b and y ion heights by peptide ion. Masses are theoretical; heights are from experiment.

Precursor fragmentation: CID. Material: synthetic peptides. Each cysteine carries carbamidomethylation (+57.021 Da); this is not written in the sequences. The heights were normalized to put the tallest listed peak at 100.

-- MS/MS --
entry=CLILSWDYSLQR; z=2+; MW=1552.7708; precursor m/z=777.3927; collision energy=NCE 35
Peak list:
274.122 18 = b2,
303.178 4 = y2,
387.206 58 = b3,
391.196 7 = y6^2,
416.262 12 = y3,
484.235 4 = y7^2,
500.290 21 = b4,
503.294 29 = y4,
527.751 2 = y8^2,
584.293 8 = y9^2,
587.322 18 = b5,
640.835 7 = y10^2,
666.357 39 = y5,
697.377 4 = y11^2,
781.384 3 = y6,
888.428 13 = b7,
967.463 60 = y7,
1051.492 11 = b8,
1054.495 100 = y8,
1138.524 4 = b9,
1167.579 71 = y9,
1251.608 3 = b10,
1280.663 25 = y10,
1379.666 5 = b11

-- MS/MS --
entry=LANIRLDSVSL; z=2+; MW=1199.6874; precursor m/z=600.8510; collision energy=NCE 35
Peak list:
185.128 1 = b2,
219.134 30 = y2,
299.171 3 = b3,
318.202 2 = y3,
341.224 1 = b6^2,
405.234 6 = y4,
412.255 4 = b4,
442.253 2 = b8^2,
491.788 12 = b9^2,
508.790 4 = y9^2,
520.261 3 = y5,
535.304 39 = b10^2,
544.309 7 = y10^2,
568.357 10 = b5,
633.345 4 = y6,
681.441 7 = b6,
789.446 9 = y7,
796.468 24 = b7,
883.500 12 = b8,
902.531 3 = y8,
982.568 100 = b9,
1016.573 10 = y9,
1069.600 7 = b10,
1087.611 5 = y10

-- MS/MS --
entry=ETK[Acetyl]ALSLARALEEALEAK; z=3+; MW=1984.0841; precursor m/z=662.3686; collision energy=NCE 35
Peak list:
201.105 1 = b3^2,
218.150 6 = y2,
330.682 2 = y6^2,
347.193 16 = y3,
395.203 2 = y7^2,
401.203 3 = b3,
451.745 3 = y8^2,
460.277 12 = y4,
472.240 1 = b4,
506.793 1 = b9^2,
531.314 13 = y5,
542.311 2 = b10^2,
565.314 14 = y10^2,
585.324 18 = b5,
598.854 3 = b11^2,
600.833 18 = y11^2,
657.375 2 = y12^2,
700.891 100 = y13^2,
727.896 3 = b13^2,
757.433 72 = y14^2,
763.415 4 = b14^2,
785.440 2 = b7,
789.399 47 = y7,
792.951 65 = y15^2,
819.957 3 = b15^2,
856.477 1 = b8,
878.004 14 = y16^2,
884.478 3 = b16^2,
902.483 7 = y8,
919.997 1 = b17^2,
928.528 3 = y17^2,
973.520 4 = y9

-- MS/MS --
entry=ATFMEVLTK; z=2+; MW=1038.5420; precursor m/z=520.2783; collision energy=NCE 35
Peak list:
173.092 14 = b2,
248.160 16 = y2,
320.160 5 = b3,
361.245 10 = y3,
434.236 89 = y7^2,
451.201 9 = b4,
460.313 11 = y4,
484.760 8 = y8^2,
580.244 7 = b5,
589.356 31 = y5,
679.312 9 = b6,
720.396 43 = y6,
792.396 21 = b7,
867.464 100 = y7,
893.444 7 = b8

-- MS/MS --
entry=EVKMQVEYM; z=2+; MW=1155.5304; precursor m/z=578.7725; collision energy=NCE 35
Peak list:
229.118 5 = b2,
313.122 100 = y2,
357.213 4 = b3,
422.715 2 = b7^2,
442.164 36 = y3,
464.717 4 = y7^2,
488.254 5 = b4,
504.247 29 = b8^2,
514.251 3 = y8^2,
541.233 27 = y4,
616.312 18 = b5,
669.291 6 = y5,
715.381 24 = b6,
800.332 13 = y6,
844.423 51 = b7,
928.427 20 = y7,
1007.487 24 = b8

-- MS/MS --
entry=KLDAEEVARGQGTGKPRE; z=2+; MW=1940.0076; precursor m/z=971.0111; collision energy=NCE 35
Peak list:
357.213 3 = b3,
401.214 4 = y3,
465.244 1 = y9^2,
529.309 1 = y4,
578.813 1 = y11^2,
586.331 5 = y5,
599.315 1 = b11^2,
628.347 4 = y12^2,
678.349 4 = b13^2,
686.336 18 = b6,
687.378 15 = y6,
692.868 10 = y13^2,
706.860 2 = b14^2,
744.400 6 = y7,
757.390 6 = y14^2,
770.908 4 = b15^2,
785.404 10 = b7,
792.908 100 = y15^2,
850.422 21 = y16^2,
856.441 5 = b8,
872.458 2 = y8,
897.484 49 = b17^2,
906.964 69 = y17^2,
929.480 17 = y9,
1012.542 5 = b9,
1069.564 4 = b10,
1085.581 2 = y10,
1156.618 3 = y11,
1197.622 2 = b11,
1254.644 2 = b12,
1255.687 5 = y12,
1384.729 1 = y13,
1412.713 4 = b14,
1540.808 7 = b15

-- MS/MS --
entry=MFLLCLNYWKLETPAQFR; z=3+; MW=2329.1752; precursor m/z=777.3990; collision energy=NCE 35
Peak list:
261.145 1 = y4^2,
279.116 13 = b2,
309.672 7 = y5^2,
322.187 3 = y2,
360.195 5 = y6^2,
392.200 24 = b3,
424.717 1 = y7^2,
450.246 3 = y3,
505.284 8 = b4,
521.283 6 = y4,
545.306 10 = y9^2,
618.336 79 = y5,
638.346 14 = y10^2,
665.315 8 = b5,
685.343 14 = b10^2,
719.383 65 = y6,
741.885 13 = b11^2,
806.407 38 = b12^2,
833.441 23 = y13^2,
848.426 36 = y7,
856.931 46 = b13^2,
892.442 7 = b7,
905.457 9 = b14^2,
913.456 95 = y14^2,
940.976 1 = b15^2,
961.510 31 = y8,
969.998 73 = y15^2,
1005.005 2 = b16^2,
1026.540 100 = y16^2,
1055.505 6 = b8,
1078.539 3 = b17^2,
1089.605 4 = y9,
1100.075 20 = y17^2,
1241.585 15 = b9,
1275.684 2 = y10,
1369.680 4 = b10,
1482.764 2 = b11,
1611.806 2 = b12,
1712.854 2 = b13

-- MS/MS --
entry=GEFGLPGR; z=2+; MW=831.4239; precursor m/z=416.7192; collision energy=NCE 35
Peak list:
175.119 4 = y1,
187.071 27 = b2,
232.140 2 = y2,
323.687 100 = y6^2,
329.193 100 = y3,
334.140 27 = b3,
388.208 5 = y7^2,
391.161 11 = b4,
442.277 15 = y4,
499.299 61 = y5,
504.245 72 = b5,
601.298 1 = b6,
646.367 65 = y6,
658.320 1 = b7

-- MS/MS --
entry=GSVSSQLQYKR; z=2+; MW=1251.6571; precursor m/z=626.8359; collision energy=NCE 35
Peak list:
175.119 1 = y1,
244.129 3 = b3,
303.214 23 = y2,
331.161 9 = b4,
418.193 6 = b5,
461.759 25 = y7^2,
466.277 61 = y3,
505.275 100 = y8^2,
546.252 10 = b6,
554.809 59 = y9^2,
594.336 76 = y4,
598.325 10 = y10^2,
659.336 9 = b7,
707.420 76 = y5,
787.394 8 = b8,
835.478 36 = y6,
922.510 62 = y7,
950.458 8 = b9,
1009.543 75 = y8,
1078.553 8 = b10,
1108.611 4 = y9

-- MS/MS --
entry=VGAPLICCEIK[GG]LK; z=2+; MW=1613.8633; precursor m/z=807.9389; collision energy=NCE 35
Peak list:
260.197 2 = y2,
438.271 3 = b5,
452.750 2 = y6^2,
502.335 7 = y3,
551.355 7 = b6,
589.307 3 = y8^2,
615.419 3 = y4,
694.375 100 = y10^2,
711.386 2 = b7,
729.894 18 = y11^2,
734.886 1 = b12^2,
744.461 3 = y5,
758.405 5 = y12^2,
871.416 1 = b8,
904.492 7 = y6,
1000.459 2 = b9,
1064.523 26 = y7,
1113.543 4 = b10,
1177.607 10 = y8,
1290.691 2 = y9,
1355.681 3 = b11,
1387.744 2 = y10,
1468.765 3 = b12

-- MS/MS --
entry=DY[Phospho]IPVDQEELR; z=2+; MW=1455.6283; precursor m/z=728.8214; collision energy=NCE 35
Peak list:
359.064 34 = b2,
417.246 1 = y3,
472.148 44 = b3,
493.251 2 = y8^2,
546.288 3 = y4,
549.793 9 = y9^2,
668.269 16 = b5,
674.347 4 = y5,
783.296 1 = b6,
789.374 22 = y6,
888.442 2 = y7,
911.355 3 = b7,
985.495 100 = y8,
1098.579 5 = y9,
1169.440 1 = b9,
1282.524 2 = b10

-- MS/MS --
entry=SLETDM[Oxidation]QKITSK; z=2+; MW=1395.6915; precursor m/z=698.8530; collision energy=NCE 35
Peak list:
201.123 5 = b2,
234.145 19 = y2,
330.166 14 = b3,
335.193 55 = y3,
426.236 8 = y7^2,
431.214 11 = b4,
448.277 41 = y4,
475.218 3 = b8^2,
483.750 5 = y8^2,
531.760 2 = b9^2,
534.274 78 = y9^2,
546.241 19 = b5,
576.372 22 = y5,
582.284 3 = b10^2,
598.795 100 = y10^2,
625.800 5 = b11^2,
655.337 27 = y11^2,
704.430 5 = y6,
821.335 9 = b7,
851.466 62 = y7,
949.430 23 = b8,
966.492 34 = y8,
1062.514 73 = b9,
1067.540 47 = y9,
1163.561 28 = b10,
1196.583 27 = y10,
1250.593 20 = b11

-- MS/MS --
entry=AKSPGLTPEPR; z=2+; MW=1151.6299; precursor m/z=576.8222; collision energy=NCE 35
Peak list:
200.139 20 = b2,
272.172 48 = y2,
287.171 20 = b3,
433.740 12 = y8^2,
477.256 52 = y9^2,
489.766 4 = b10^2,
498.267 20 = y4,
541.304 8 = y10^2,
554.330 16 = b6,
599.315 16 = y5,
655.377 4 = b7,
769.420 8 = y7,
866.473 100 = y8,
881.473 48 = b9,
953.505 68 = y9